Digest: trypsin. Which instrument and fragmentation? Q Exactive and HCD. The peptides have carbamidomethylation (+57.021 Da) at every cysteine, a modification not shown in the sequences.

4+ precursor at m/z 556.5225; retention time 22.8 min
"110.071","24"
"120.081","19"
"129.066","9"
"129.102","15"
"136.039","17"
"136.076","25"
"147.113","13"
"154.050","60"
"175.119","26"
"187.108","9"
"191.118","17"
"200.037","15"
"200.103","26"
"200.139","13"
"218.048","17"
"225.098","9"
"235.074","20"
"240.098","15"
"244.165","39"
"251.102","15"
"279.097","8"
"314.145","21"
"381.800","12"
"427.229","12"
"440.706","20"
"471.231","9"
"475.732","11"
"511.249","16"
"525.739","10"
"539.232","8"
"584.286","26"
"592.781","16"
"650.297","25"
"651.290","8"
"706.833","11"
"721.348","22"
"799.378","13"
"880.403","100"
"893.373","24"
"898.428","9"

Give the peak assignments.
175.119 = y1 | 200.103 = b2 | 584.286 = y5 | 136.076 = Y immonium | 650.297 = y11^2 | 110.071 = H immonium | 721.348 = y6 | 314.145 = b3 | 511.249 = y9^2 | 592.781 = y10^2 | 427.229 = b4 | 475.732 = y8^2 | 706.833 = y12^2

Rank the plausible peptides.
AQNIQQQIDYATQHGNTHR (high)

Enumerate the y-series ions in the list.
y1, y5, y6, y8, y9, y10, y11 and y12.

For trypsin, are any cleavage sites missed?
Zero.